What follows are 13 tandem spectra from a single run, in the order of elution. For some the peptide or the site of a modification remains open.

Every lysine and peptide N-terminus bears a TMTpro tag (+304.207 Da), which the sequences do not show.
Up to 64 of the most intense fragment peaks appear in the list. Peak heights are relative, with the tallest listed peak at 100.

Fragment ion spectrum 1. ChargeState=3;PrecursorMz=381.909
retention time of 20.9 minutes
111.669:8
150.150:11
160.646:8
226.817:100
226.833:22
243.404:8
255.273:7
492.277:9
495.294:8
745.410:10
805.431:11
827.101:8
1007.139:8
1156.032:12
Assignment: no reliable match

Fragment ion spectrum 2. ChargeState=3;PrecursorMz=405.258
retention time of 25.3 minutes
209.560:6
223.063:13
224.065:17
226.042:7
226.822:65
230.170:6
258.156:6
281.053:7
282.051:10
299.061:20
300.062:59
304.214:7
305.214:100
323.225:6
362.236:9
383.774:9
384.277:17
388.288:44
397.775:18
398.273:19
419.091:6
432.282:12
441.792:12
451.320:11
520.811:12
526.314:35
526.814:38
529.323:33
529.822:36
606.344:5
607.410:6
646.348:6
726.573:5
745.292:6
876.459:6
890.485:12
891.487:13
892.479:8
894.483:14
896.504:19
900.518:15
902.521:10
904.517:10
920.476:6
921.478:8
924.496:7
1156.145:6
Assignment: unknown

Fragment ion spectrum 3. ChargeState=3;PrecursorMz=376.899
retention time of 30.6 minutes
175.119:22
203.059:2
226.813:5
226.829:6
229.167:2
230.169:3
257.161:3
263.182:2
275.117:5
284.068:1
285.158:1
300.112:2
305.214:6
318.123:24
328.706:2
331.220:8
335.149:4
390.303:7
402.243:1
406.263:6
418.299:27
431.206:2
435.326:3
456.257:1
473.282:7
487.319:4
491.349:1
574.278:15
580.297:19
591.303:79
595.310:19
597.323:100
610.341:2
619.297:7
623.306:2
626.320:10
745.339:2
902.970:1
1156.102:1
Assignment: TIHAQVR (0.90)
PTMs: only the fixed ones | Explained intensity: 13% | Species: Bdellovibrio bacteriovorus
Assigned peaks:
175.119:22 [y(1)]
203.059:2 [?]
226.813:5 [?]
226.829:6 [?]
229.167:2 [?]
230.169:3 [?]
257.161:3 [y(2)-NH3]
263.182:2 [?]
275.117:5 [?]
284.068:1 [?]
285.158:1 [?]
300.112:2 [?]
305.214:6 [cleaved tag]
318.123:24 [?]
328.706:2 [b(3)++]
331.220:8 [?]
335.149:4 [?]
390.303:7 [?]
402.243:1 [y(3)]
406.263:6 [b(1)]
418.299:27 [?]
431.206:2 [?]
435.326:3 [?]
456.257:1 [y(4)-NH3]
473.282:7 [y(4)]
487.319:4 [?]
491.349:1 [a(2)]
574.278:15 [?]
580.297:19 [?]
591.303:79 [?]
595.310:19 [?]
597.323:100 [?]
610.341:2 [y(5)]
619.297:7 [?]
623.306:2 [?]
626.320:10 [?]
745.339:2 [?]
902.970:1 [?]
1156.102:1 [?]

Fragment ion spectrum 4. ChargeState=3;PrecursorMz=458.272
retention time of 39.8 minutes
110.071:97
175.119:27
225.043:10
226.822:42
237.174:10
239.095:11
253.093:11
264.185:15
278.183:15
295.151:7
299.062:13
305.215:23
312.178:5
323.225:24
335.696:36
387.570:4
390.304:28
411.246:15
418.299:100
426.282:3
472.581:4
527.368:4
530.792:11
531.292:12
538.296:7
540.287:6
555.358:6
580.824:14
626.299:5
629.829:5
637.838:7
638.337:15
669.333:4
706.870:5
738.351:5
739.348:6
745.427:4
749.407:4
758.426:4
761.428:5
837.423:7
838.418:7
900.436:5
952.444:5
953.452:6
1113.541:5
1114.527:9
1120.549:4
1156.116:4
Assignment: unassigned

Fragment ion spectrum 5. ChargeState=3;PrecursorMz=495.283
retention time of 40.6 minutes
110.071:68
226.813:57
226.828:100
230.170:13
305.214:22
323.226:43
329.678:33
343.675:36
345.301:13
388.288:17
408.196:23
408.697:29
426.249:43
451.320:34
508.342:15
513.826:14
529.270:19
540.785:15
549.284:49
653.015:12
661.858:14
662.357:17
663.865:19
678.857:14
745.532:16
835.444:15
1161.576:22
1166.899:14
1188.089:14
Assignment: no reliable match

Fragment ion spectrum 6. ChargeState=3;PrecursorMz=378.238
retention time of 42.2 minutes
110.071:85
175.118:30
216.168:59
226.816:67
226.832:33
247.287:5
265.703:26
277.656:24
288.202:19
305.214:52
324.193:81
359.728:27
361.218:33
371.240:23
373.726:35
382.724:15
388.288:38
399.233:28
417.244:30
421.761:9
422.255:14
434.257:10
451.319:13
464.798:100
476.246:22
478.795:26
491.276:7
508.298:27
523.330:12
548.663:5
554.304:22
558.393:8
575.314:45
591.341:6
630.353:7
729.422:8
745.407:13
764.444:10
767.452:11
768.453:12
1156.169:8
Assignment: no confident match

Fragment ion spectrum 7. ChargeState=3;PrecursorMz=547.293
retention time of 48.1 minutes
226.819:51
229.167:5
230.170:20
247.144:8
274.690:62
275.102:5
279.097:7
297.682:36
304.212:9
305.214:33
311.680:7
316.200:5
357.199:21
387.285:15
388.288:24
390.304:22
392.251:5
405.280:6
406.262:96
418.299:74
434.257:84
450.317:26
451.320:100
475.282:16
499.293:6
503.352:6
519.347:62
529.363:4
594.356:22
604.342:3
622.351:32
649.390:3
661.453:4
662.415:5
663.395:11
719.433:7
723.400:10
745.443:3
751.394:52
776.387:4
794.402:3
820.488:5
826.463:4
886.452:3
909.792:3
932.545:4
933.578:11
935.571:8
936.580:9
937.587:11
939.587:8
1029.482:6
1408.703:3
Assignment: unassigned

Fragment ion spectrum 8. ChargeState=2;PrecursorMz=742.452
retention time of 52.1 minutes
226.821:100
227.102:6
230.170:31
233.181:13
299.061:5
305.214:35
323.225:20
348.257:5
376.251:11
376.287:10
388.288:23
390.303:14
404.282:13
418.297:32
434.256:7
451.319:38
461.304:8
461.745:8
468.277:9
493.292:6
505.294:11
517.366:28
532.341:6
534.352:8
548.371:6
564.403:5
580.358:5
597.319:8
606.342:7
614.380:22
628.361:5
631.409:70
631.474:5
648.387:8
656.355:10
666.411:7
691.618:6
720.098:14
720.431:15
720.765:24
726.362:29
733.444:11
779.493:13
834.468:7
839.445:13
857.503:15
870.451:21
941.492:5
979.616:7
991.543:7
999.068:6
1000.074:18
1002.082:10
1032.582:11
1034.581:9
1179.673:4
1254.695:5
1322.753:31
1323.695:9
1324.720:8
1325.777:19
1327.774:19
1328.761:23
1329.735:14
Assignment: AETVGGTLK (0.80)
Assigned peaks:
226.821:100 [?]
227.102:6 [?]
230.170:31 [?]
233.181:13 [?]
299.061:5 [?]
305.214:35 [cleaved tag]
323.225:20 [?]
348.257:5 [a(1)]
376.251:11 [b(1)]
376.287:10 [?]
388.288:23 [?]
390.303:14 [?]
404.282:13 [?]
418.297:32 [?]
434.256:7 [?]
451.319:38 [y(1)]
461.304:8 [?]
461.745:8 [?]
468.277:9 [?]
493.292:6 [?]
505.294:11 [b(2)]
517.366:28 [?]
532.341:6 [?]
534.352:8 [?]
548.371:6 [?]
564.403:5 [y(2)]
580.358:5 [?]
597.319:8 [?]
606.342:7 [b(3)]
614.380:22 [?]
628.361:5 [?]
631.409:70 [?]
631.474:5 [?]
648.387:8 [?]
656.355:10 [?]
666.411:7 [?]
691.618:6 [?]
720.098:14 [?]
720.431:15 [?]
720.765:24 [?]
726.362:29 [?]
733.444:11 [p-H2O++]
779.493:13 [y(5)]
834.468:7 [?]
839.445:13 [?]
857.503:15 [?]
870.451:21 [?]
941.492:5 [?]
979.616:7 [y(7)]
991.543:7 [?]
999.068:6 [?]
1000.074:18 [?]
1002.082:10 [?]
1032.582:11 [?]
1034.581:9 [?]
1179.673:4 [?]
1254.695:5 [?]
1322.753:31 [?]
1323.695:9 [?]
1324.720:8 [?]
1325.777:19 [?]
1327.774:19 [?]
1328.761:23 [?]
1329.735:14 [?]

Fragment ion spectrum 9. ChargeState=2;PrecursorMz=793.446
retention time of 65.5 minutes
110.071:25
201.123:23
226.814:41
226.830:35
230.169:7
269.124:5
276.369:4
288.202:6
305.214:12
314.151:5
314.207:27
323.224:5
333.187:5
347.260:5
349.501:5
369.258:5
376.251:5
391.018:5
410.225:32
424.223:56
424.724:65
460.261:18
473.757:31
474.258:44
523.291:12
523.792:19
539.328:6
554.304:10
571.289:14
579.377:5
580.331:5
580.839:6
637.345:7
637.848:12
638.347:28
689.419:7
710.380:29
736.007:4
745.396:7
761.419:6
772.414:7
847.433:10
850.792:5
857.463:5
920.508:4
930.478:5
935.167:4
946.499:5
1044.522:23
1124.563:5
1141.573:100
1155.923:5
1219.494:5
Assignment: no reliable match

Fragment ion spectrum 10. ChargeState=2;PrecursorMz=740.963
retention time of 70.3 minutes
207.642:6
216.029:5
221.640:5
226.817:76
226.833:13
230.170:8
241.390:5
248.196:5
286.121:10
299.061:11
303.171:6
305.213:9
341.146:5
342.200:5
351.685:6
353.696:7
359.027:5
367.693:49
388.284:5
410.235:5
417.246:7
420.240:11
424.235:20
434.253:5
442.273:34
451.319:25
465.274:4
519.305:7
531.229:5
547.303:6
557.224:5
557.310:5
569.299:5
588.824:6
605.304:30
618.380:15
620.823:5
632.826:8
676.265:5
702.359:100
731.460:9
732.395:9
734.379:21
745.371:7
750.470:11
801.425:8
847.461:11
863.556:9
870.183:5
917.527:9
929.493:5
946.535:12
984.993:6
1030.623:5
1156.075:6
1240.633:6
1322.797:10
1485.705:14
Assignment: DVVIGELK (0.80)
Assigned peaks:
207.642:6 [?]
216.029:5 [?]
221.640:5 [?]
226.817:76 [?]
226.833:13 [?]
230.170:8 [?]
241.390:5 [?]
248.196:5 [?]
286.121:10 [?]
299.061:11 [?]
303.171:6 [?]
305.213:9 [cleaved tag]
341.146:5 [?]
342.200:5 [?]
351.685:6 [?]
353.696:7 [?]
359.027:5 [?]
367.693:49 [?]
388.284:5 [?]
410.235:5 [?]
417.246:7 [?]
420.240:11 [b(1)]
424.235:20 [?]
434.253:5 [?]
442.273:34 [?]
451.319:25 [y(1)]
465.274:4 [?]
519.305:7 [b(2)]
531.229:5 [?]
547.303:6 [?]
557.224:5 [?]
557.310:5 [?]
569.299:5 [?]
588.824:6 [?]
605.304:30 [?]
618.380:15 [b(3)]
620.823:5 [?]
632.826:8 [?]
676.265:5 [?]
702.359:100 [?]
731.460:9 [b(4)]
732.395:9 [?]
734.379:21 [?]
745.371:7 [?]
750.470:11 [y(4)]
801.425:8 [?]
847.461:11 [?]
863.556:9 [y(5)]
870.183:5 [?]
917.527:9 [b(6)]
929.493:5 [?]
946.535:12 [?]
984.993:6 [?]
1030.623:5 [b(7)]
1156.075:6 [?]
1240.633:6 [?]
1322.797:10 [?]
1485.705:14 [?]
Apparently also in the isolation window: HYEIVFM[Oxidation]VHPDQSEQVPGMIER, 4+, precursor 741.12. Ions: y(3) 417.246, y(5) 605.304, y(6) 702.359, b(3) 734.379, y(7) 801.425, b(4) 847.461, y(8) 929.493, b(5) 946.535, b(7) 1240.633, y(13) 1485.705

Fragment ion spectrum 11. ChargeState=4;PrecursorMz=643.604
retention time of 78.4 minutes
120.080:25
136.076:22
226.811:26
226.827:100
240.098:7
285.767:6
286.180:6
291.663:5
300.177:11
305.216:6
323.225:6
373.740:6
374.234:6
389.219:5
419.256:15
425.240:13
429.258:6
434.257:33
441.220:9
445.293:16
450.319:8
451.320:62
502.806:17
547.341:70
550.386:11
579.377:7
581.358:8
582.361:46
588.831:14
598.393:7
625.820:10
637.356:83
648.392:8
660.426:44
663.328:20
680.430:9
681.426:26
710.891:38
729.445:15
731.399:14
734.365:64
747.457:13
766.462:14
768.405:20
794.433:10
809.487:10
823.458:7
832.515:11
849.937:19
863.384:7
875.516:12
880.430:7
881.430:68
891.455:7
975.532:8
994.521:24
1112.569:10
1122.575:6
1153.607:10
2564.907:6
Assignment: none found

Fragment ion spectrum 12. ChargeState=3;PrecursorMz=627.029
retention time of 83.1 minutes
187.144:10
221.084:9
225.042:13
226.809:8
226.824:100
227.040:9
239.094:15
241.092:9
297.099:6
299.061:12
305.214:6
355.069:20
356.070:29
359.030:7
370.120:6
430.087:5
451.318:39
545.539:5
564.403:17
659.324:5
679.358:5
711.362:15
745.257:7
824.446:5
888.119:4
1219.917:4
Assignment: no peptide assigned

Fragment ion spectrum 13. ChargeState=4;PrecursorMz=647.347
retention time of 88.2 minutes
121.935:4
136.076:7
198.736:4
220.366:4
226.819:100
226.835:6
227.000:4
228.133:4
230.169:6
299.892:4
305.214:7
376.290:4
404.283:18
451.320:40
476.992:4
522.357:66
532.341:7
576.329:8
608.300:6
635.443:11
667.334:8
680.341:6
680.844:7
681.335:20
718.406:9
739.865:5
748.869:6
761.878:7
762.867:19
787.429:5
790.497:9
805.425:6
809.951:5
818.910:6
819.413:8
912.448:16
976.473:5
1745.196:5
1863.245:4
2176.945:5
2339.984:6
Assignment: not identified

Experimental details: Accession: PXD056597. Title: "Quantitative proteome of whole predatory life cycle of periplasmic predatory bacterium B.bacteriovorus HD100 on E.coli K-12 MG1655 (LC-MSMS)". This sample is of Bdellovibrio bacteriovorus HD100 origin. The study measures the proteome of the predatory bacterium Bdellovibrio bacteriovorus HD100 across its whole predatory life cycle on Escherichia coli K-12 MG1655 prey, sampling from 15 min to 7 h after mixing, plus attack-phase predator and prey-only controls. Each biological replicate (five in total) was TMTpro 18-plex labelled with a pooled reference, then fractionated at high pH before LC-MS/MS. Protease used: trypsin. The data come from Orbitrap Fusion Lumos.